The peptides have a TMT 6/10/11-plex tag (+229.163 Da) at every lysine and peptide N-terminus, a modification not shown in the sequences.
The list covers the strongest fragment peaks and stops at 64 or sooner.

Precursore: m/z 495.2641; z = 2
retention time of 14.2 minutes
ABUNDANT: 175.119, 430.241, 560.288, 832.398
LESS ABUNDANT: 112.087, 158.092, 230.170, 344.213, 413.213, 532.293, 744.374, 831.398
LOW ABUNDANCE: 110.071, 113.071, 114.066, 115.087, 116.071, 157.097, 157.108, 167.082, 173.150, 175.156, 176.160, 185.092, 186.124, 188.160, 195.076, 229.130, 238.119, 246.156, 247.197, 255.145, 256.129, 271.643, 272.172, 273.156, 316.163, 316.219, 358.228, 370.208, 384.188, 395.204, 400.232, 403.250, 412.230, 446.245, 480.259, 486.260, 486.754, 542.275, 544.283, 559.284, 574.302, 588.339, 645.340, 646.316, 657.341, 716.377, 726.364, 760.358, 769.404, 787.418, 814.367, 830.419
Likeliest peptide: NSEPSAR
Posterior probability: 0.99
Modifications: only the fixed ones | Formula: C37[13C]4H69N12[15N]O15 | Calculated monoisotopic mass: 988.5141 Da | Matched intensity: 68% | Bond coverage: 6 of 6 | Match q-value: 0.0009 | Protein match: Septin-9 (SEPTIN9, Q9UHD8) | Residues: 70-76 | Protein's organism: Homo sapiens | Observed mass: 988.514 Da | Stretches of unproven order: none
Fragment assignments: 175.119 -> y1, 246.156 -> y2, 430.241 -> y4, 559.284 -> y5, 646.316 -> y6, 344.213 -> b1, 560.288 -> b3, 657.341 -> b4, 744.374 -> b5, 157.108 -> y1-H2O, 158.092 -> y1-NH3, 229.130 -> y2-NH3, 316.163 -> y3-NH3, 412.230 -> y4-H2O, 413.213 -> y4-NH3, 542.275 -> b3-H2O, 726.364 -> b5-H2O, 316.219 -> a1, 403.250 -> a2, 532.293 -> a3, 716.377 -> a5, 486.260 -> parent-H2O++, 486.754 -> parent-NH3++, 157.097 -> internal-PS-CO, 167.082 -> internal-PS-H2O, 185.092 -> internal-PS, 238.119 -> internal-PSA-H2O, 256.129 -> internal-PSA, 112.087 -> imm(R-NH3), 230.170 -> intact tag

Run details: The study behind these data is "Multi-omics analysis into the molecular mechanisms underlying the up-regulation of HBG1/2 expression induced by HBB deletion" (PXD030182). The specimen is from Homo sapiens. Recorded for this sample: strain: HUDEP2; material: cells; mixed conditions: wild type and HBB knockout. Digest: trypsin. Instrument: LTQ Orbitrap; fragmentation: HCD.